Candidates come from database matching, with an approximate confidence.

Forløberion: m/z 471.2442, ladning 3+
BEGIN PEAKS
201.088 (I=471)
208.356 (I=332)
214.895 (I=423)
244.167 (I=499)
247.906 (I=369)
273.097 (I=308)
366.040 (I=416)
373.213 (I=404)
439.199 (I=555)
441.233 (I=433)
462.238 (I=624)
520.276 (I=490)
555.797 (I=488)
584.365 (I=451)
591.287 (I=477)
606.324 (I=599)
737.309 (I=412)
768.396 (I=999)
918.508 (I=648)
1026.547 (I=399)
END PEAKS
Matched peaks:
ion	m/z
y7	768.396
y9^2+ +AK[Lactyl]	520.276
y10^2+ +A	555.797
y11^2+ +T	606.324
b2 +AE	201.088
Candidate: AETAAK[Lactyl]HGEAQVK (40%)
Precursor neutral mass: 1410.711 Da

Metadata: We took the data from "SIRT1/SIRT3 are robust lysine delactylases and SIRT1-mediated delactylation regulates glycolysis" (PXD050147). Species of origin: Homo sapiens. Conditions of this sample: strain: HepG2; material: cells; health: hepatoblastoma; genotype: wild type; extract: lysine lactylation peptide enrichment (pan anti-Kla). Digestion of the proteins employed trypsin. Data were collected with HCD fragmentation on Q Exactive HF.